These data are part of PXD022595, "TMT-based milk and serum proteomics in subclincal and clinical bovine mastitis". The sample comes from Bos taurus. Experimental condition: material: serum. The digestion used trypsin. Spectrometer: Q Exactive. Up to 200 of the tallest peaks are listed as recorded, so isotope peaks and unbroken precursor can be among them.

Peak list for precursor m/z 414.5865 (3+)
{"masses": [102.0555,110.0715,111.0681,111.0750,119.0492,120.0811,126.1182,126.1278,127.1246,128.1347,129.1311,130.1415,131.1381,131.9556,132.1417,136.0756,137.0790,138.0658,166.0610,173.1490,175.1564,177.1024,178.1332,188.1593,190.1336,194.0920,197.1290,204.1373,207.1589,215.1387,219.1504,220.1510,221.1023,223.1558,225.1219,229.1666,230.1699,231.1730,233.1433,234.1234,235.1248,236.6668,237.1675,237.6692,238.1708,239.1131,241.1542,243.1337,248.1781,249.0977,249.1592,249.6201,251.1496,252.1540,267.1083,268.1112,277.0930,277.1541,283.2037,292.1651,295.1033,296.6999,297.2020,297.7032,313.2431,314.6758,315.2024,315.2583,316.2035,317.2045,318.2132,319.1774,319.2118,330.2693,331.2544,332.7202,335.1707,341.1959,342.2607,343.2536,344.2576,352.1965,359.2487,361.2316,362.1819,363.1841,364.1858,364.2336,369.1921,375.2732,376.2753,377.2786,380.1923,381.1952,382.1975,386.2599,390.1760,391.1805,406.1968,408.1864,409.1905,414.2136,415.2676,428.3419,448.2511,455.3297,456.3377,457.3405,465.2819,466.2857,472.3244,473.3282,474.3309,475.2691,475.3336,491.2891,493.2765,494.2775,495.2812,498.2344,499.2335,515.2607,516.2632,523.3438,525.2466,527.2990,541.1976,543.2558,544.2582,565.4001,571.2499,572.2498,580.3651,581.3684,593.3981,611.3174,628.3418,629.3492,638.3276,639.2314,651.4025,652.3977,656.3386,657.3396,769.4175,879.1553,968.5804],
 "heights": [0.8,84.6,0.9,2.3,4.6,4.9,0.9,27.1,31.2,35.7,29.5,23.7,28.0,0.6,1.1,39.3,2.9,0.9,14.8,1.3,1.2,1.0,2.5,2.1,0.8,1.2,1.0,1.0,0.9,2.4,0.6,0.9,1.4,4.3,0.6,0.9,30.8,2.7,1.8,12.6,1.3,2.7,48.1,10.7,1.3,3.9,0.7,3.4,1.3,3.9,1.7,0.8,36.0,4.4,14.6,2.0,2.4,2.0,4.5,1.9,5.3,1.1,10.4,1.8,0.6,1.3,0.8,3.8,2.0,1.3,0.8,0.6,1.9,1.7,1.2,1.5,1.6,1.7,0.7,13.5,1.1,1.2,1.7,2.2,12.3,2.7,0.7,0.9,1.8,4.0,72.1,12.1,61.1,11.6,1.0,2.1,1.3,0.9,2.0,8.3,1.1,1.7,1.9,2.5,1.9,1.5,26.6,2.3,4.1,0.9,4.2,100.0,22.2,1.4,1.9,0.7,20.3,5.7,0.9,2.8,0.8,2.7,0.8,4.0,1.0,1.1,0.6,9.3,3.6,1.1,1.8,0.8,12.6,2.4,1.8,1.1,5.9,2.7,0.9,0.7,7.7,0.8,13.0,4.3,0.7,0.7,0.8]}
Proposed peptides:
1. IHELYLPK(tmt): 99%
Modified residues: a TMT 6/10/11-plex tag on K8 | Precursor mass error: -0.5 ppm | Share of listed intensity explained: 78% | Bonds covered: 6 of 7 | Neutral mass: 1240.738 Da | Stretches of unproven order: I1-H2
Labelled peaks:
y1: 376.2753
y2: 473.3282
y2^2+: 237.1675
b2: 251.1496
b3: 380.1923
b4: 493.2765
b5: 656.3386
b6: 769.4175
y1-17: 359.2487
b3-18: 362.1819
b4-18: 475.2691
b5-18: 638.3276
a2: 223.1558
a3: 352.1965
a4: 465.2819
a5: 628.3418
internal-EL-28: 215.1387
internal-EL-18: 225.1219
internal-HE-28: 239.1131
internal-EL: 243.1337
internal-HE-18: 249.0977
internal-LY-28: 249.1592
internal-HE: 267.1083
internal-LY: 277.1541
internal-ELY: 406.1968
internal-HELY: 543.2558
imm E: 102.0555
imm H: 110.0715
imm Y: 136.0756
intact tag: 230.1699
tag reporter: 126.1182
tag reporter: 126.1278
tag reporter: 127.1246
tag reporter: 128.1347
tag reporter: 129.1311
tag reporter: 130.1415
tag reporter: 131.1381
imm H isotope: 111.0750
tag reporter isotope: 132.1417
imm Y isotope: 137.0790
intact tag isotope: 231.1730
y2^2+ isotope: 237.6692
y2^2+ 2nd isotope: 238.1708
b2 isotope: 252.1540
internal-HE isotope: 268.1112
b3-18 isotope: 363.1841
b3-18 2nd isotope: 364.1858
y1 isotope: 377.2786
b3 isotope: 381.1952
b3 2nd isotope: 382.1975
a4 isotope: 466.2857
y2 isotope: 474.3309
y2 2nd isotope: 475.3336
b4 isotope: 494.2775
b4 2nd isotope: 495.2812
internal-HELY isotope: 544.2582
a5 isotope: 629.3492
b5 isotope: 657.3396